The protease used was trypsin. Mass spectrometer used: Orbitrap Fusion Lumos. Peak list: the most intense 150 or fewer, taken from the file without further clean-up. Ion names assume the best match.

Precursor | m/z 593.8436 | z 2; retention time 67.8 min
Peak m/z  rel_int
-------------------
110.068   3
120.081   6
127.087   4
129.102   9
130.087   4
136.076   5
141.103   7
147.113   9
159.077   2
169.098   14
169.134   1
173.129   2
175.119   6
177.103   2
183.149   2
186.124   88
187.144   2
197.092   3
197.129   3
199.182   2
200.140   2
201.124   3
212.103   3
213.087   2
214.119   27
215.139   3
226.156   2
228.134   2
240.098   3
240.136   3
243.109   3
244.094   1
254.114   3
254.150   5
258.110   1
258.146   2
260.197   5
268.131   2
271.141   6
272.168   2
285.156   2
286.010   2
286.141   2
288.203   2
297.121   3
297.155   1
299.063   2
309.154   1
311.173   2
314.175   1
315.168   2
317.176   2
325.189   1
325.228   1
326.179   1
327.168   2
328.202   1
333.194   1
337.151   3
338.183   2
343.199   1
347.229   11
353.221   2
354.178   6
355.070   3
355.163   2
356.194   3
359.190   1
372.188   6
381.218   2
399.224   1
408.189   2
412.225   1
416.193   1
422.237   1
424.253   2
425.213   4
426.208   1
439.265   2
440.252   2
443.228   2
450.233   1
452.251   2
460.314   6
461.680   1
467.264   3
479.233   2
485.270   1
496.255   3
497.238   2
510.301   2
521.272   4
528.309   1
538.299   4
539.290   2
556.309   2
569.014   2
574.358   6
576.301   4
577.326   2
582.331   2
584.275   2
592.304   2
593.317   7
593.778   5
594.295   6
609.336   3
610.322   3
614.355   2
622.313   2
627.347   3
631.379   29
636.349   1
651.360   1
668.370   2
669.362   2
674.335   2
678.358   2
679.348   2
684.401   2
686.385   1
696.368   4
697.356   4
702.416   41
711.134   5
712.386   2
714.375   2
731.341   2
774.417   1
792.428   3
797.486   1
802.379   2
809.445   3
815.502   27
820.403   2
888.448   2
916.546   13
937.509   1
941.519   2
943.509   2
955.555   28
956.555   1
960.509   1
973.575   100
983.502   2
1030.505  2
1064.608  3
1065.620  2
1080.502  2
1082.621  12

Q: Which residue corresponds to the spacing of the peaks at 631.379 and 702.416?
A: The gap comes to 71.037. The residue that fits is alanine (A), residue mass 71.037.

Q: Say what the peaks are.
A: y1+ 147.113; y2+ 260.197; y3+ 347.229; y4+ 460.314; y5+ 574.358; y6+ 631.379; y7+ 702.416; y8+ 815.502; y9+ 916.546; y10+ 973.575; b2+ 214.119; b3+ 271.141; b4+ 372.188; b5+ 485.270; b6+ 556.309; y1-H2O+ 129.102; y1-NH3+ 130.087; y6-NH3+ 614.355; y7-H2O+ 684.401; y7-NH3++ 343.199; y8-H2O+ 797.486; y10-H2O+ 955.555; y11-NH3++ 528.309; b2-NH3+ 197.092; b3-NH3+ 254.114; b4-H2O+ 354.178; b4-NH3+ 355.163; b5-H2O+ 467.264; b6-H2O+ 538.299; a2+ 186.124; int(GT) 159.077; int(LS-CO) 173.129; int(TL-CO) 187.144; int(TL-H2O) 197.129; int(NL-CO) 200.140; int(LS) 201.124; int(TL) 215.139; int(NL) 228.134; int(VGT-H2O) 240.136; int(AGN) 243.109; int(VGT) 258.146; int(GNL) 285.156; int(NLS-H2O) 297.155; int(NLS) 315.168; int(LAGN) 356.194; y10-H2O+ M+1 956.555

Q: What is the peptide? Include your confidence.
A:
  NVGTLAGNLSIK (prob. 99%)

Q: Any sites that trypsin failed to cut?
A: Count: 0.

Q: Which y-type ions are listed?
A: y1, y2, y3, y4, y5, y6, y7, y8, y9 and y10.

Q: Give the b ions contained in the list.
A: b2, b3, b4, b5 and b6.

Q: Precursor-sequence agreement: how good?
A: Calc. m/z 593.8431, error +0.8 ppm.